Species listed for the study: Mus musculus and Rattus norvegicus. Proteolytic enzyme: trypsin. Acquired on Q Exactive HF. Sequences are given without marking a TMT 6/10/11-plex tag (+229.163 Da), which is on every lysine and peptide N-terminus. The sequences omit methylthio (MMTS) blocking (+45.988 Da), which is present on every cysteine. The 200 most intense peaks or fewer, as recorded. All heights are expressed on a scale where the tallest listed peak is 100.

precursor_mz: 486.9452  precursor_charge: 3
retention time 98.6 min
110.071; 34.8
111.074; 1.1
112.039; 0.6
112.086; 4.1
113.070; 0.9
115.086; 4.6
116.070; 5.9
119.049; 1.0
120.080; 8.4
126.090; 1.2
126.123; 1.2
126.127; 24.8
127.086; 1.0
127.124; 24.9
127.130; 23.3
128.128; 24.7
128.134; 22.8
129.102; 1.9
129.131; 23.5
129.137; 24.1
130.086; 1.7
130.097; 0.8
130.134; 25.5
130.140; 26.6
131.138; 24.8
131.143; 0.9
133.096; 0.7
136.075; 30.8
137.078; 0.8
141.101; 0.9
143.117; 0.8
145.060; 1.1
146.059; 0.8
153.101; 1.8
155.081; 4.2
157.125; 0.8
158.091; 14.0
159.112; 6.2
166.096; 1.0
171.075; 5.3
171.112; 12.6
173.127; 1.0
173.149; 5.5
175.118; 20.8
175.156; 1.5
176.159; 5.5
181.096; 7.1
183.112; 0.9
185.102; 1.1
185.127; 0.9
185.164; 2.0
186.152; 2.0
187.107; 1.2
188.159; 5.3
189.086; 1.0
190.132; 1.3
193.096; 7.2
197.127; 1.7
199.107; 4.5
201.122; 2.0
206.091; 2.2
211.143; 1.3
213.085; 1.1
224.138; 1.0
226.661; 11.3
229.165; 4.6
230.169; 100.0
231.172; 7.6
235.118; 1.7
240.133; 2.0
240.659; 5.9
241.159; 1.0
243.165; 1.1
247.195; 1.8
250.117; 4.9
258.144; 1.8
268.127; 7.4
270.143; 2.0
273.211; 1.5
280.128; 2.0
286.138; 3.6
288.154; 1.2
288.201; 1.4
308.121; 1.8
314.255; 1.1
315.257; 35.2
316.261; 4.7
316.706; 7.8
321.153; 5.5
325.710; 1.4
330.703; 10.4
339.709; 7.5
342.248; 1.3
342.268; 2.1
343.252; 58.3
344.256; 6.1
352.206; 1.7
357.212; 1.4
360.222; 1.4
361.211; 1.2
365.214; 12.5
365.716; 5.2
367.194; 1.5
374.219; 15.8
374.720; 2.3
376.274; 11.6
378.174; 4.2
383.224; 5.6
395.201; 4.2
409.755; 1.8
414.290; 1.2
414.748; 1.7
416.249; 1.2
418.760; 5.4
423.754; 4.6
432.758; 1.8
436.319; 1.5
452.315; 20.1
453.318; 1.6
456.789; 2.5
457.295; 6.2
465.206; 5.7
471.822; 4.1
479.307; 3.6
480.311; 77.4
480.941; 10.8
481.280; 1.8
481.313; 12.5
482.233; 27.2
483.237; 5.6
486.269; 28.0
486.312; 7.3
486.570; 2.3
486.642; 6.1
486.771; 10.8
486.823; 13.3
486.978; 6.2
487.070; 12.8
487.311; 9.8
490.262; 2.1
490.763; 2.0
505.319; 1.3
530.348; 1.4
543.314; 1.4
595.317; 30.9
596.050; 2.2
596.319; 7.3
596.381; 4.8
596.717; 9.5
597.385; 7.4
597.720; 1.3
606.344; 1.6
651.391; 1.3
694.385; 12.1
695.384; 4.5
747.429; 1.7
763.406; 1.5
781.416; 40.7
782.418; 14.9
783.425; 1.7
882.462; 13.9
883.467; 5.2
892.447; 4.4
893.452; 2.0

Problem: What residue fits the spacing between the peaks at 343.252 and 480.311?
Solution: The gap is 137.059, which matches histidine (H), residue mass 137.059.

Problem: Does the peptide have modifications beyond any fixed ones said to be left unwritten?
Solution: Negative.

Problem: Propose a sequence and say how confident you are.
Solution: IHPTSVISGYR
Match confidence: near certain

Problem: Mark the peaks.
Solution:
110.071	H immonium
111.074	H immonium iso1
112.086	R-NH3 immonium
126.123	reporter ion
126.127	reporter ion
127.124	reporter ion
127.130	reporter ion
128.128	reporter ion
128.134	reporter ion
129.131	reporter ion
129.137	reporter ion
130.134	reporter ion
130.140	reporter ion
131.138	reporter ion
131.143	reporter ion
136.075	Y immonium
137.078	Y immonium iso1
145.060	internal SG
158.091	y1-NH3
159.112	internal SV-CO
171.075	internal TS-H2O
171.112	internal PT-CO
173.127	internal IS-CO
175.118	y1
181.096	internal PT-H2O
183.112	internal IS-H2O
187.107	internal SV
189.086	internal TS
199.107	internal PT
201.122	internal IS
230.169	cleaved tag
231.172	cleaved tag iso1
235.118	internal HP
240.133	internal ISG-H2O
240.659	b2²⁺
241.159	b2²⁺ iso1
258.144	internal ISG
268.127	internal PTS-H2O
270.143	internal TSV-H2O
286.138	internal PTS
288.154	internal TSV
308.121	internal SGY
315.257	a1
316.261	a1 iso1
321.153	y2-NH3
330.703	b4-H2O²⁺
339.709	b4²⁺
343.252	b1
344.256	b1 iso1
357.212	internal VISG
374.219	b5-H2O²⁺
374.720	b5-H2O²⁺ iso1
378.174	y3-NH3
383.224	b5²⁺
395.201	y3
423.754	b6-H2O²⁺
432.758	b6²⁺
452.315	a2
453.318	a2 iso1
465.206	y4-NH3
480.311	b2
480.941	precursor-H2O³⁺
481.280	precursor-H2O³⁺ iso1
481.313	b2 iso1
482.233	y4
483.237	y4 iso1
490.262	y9²⁺
490.763	y9²⁺ iso1
595.317	y5
596.319	y5 iso1
694.385	y6
695.384	y6 iso1
747.429	b5-H2O
763.406	y7-H2O
781.416	y7
782.418	y7 iso1
783.425	y7 iso2
882.462	y8
883.467	y8 iso1

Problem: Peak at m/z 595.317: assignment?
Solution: m/z: 595.317 | Ion: y5 | Description: the last 5 residues (ISGYR), charge 1+

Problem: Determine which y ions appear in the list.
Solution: y1, y3, y4, y5, y6, y7, y8 and y9.